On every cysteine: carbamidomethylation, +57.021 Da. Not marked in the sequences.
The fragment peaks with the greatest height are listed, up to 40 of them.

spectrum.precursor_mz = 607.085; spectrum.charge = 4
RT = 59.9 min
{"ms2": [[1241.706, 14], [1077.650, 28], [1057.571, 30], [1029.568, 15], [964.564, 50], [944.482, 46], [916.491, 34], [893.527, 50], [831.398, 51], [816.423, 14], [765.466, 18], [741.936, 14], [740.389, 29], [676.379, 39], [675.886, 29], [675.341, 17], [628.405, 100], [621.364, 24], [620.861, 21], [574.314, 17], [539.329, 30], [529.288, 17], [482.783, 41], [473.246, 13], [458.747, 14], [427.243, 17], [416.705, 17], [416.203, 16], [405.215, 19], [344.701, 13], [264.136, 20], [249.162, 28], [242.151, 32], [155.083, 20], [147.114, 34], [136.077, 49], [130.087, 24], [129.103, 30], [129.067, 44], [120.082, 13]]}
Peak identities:
mz,ion
147.11,y1 +K
628.41,y6
765.47,y7 +H
893.53,y9 +GA
964.56,y10 +A
482.78,y10^2+
1077.65,y11 +L
539.33,y11^2+
620.86,y12^2+ +Y
129.07,b2 +GA
427.24,b5 +AAR
574.31,b6 +F
831.40,b8 +PC
416.20,b8^2+
944.48,b9 +L
1057.57,b10 +L
529.29,b10^2+
129.10,y1-H2O
130.09,y1-NH3
675.89,y13-H2O^2+
676.38,y13-NH3^2+
916.49,a9
1029.57,a10
242.15,internal LQ
405.22,internal LQY
120.08,immonium F
136.08,immonium Y
621.36,y12^2+ isotope
Possible identities:
#1 GAAARFPCLLQYLAGAHPALTVK 99%
Molecular formula: C111H177N31O28S
Share of listed intensity explained: 81%
Bond coverage: 13 of 22
From protein: Uncharacterized protein LOC113496134 (LOC113496134, A0A7E5VRY9)
Position in protein: 422-444
Species: Trichoplusia ni
Neutral mass: 2424.311 Da

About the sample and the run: The biological material was derived from Trichoplusia ni. Sample conditions: strain: High Five cells; material: purified recombinant human UBR4/KCMF1/CALM1 complex with copurified insect proteins; extract: HisTrap affinity and size-exclusion purification. The protease used was trypsin. The instrument was Orbitrap Exploris 480, and the fragmentation method was HCD.